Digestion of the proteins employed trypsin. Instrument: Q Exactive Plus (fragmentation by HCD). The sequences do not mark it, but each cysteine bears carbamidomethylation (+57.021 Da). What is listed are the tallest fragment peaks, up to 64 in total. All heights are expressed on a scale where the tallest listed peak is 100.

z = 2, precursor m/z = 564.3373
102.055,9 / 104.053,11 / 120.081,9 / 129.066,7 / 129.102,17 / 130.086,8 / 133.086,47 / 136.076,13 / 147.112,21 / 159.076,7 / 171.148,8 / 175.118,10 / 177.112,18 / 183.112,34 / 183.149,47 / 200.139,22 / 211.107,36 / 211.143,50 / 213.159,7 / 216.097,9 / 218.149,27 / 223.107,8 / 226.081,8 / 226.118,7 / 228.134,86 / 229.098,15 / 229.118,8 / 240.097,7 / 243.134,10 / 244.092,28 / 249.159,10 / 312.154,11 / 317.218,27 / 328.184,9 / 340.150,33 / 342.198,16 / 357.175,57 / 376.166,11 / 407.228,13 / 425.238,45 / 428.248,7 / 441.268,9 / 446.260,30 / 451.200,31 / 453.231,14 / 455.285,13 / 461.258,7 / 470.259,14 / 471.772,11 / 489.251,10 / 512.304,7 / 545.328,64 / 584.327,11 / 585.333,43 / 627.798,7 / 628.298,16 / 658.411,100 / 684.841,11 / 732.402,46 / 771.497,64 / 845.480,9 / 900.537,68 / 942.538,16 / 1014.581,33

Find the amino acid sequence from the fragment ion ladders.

A neutral mass of 1126.660 Da follows from the precursor at m/z 564.3373 with charge 2+.

With water plus a proton (19.018) as the starting point, the y ladder from the C-terminus reads:
y1 147.112: +128.094 = K
y2 218.149: +71.037 = A
y3 317.218: +99.069 = V
y4 446.260: +129.042 = E
y5 545.328: +99.068 = V
y6 658.411: +113.083 = L/I
y7 771.497: +113.086 = L/I
y8 900.537: +129.040 = E
y9 1014.581: +114.044 = N
What is left from the last y ion to MH+: 113.09 = L/I

Take a proton (1.007) as the start and read the b series from the N-terminus:
b2 228.134: +227.127 = possibly A + R, or L/I + N, or Q + V (order not shown)
b3 357.175: +129.041 = E
b4 470.259: +113.084 = L/I

The spectrum is assigned to LNELLVEVAK, calculated mass 1126.660 Da. Telling L from I takes more than these masses.

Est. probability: 99%
Ions assigned:
| m/z | ion |
|---|---|
| 147.112 | y1 |
| 218.149 | y2 |
| 317.218 | y3 |
| 446.260 | y4 |
| 545.328 | y5 |
| 658.411 | y6 |
| 771.497 | y7 |
| 900.537 | y8 |
| 1014.581 | y9 |
| 228.134 | b2 |
| 357.175 | b3 |
| 470.259 | b4 |
| 129.102 | y1-18 |
| 130.086 | y1-17 |
| 428.248 | y4-18 |
| 211.107 | b2-17 |
| 340.150 | b3-17 |
| 453.231 | b4-17 |
| 200.139 | a2 |
| 213.159 | internal-LV |
| 216.097 | internal-NE-28 |
| 226.081 | internal-NE-18 |
| 229.118 | internal-VE |
| 243.134 | internal-EL |
| 244.092 | internal-NE |
| 328.184 | internal-VEV |
| 441.268 | internal-LVEV |
| 455.285 | internal-ELLV |
| 102.055 | imm. E |